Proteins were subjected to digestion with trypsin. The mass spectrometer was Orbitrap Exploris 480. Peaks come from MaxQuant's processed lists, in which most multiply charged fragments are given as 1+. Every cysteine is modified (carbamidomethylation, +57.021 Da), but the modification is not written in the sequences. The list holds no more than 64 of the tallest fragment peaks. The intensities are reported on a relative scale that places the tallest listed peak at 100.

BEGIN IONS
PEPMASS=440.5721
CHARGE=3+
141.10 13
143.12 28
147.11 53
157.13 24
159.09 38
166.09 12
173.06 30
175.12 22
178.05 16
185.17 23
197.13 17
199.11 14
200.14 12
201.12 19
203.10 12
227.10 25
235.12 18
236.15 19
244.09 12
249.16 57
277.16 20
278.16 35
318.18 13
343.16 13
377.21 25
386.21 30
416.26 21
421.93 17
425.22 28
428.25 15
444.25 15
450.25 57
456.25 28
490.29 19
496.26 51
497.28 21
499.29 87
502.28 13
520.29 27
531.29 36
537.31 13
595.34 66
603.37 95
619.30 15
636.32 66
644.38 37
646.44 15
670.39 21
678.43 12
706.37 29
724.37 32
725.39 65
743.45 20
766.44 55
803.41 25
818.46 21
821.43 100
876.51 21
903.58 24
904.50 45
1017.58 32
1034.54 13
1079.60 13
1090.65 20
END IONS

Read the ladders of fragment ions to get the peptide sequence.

The neutral mass of the precursor (m/z 440.5721, 3+) is 1318.694 Da.

y series, C-terminal residue first, counted from water plus a proton (19.018):
y1 147.11: +128.09 = K
y2 278.16: +131.05 = M
y3 425.22: +147.06 = F
y4 496.26: +71.04 = A
y5 595.34: +99.08 = V
y6 724.37: +129.03 = E
y7 821.43: +97.06 = P
From the last y ion to the whole peptide (MH+): 498.27 = residues not identified by this step

The b series is read from the N-terminus and starts from a proton (1.007):
b2 200.14: +199.13 = maybe A + K; order not shown
b 386.21: +186.07 = maybe W, or A + D, or E + G; order not shown
b 499.29: +113.08 = L/I
b 725.39: +226.10 = maybe E + P; order not shown

So far the sequence reads [gap 199.13][gap 186.07]LPEVAFMK, with masses in place of the unread parts. Read L as L or I.

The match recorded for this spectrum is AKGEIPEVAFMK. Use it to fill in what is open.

199.13 = AK (calculated 199.132)
186.07 = GE (calculated 186.064)
Calculated mass 1318.696 Da; observed 1318.694 Da.

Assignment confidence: high
Fragment assignments: y(1) (147.11) | b(2) (200.14) | y(2) (278.16) | internal VAF (318.18) | b(4) (386.21) | y(3) (425.22) | internal KGEI (428.25) | y(4) (496.26) | b(5) (499.29) | y(5) (595.34) | y(6)-H2O (706.37) | y(6) (724.37) | b(7) (725.39) | y(7)-H2O (803.41) | y(7) (821.43)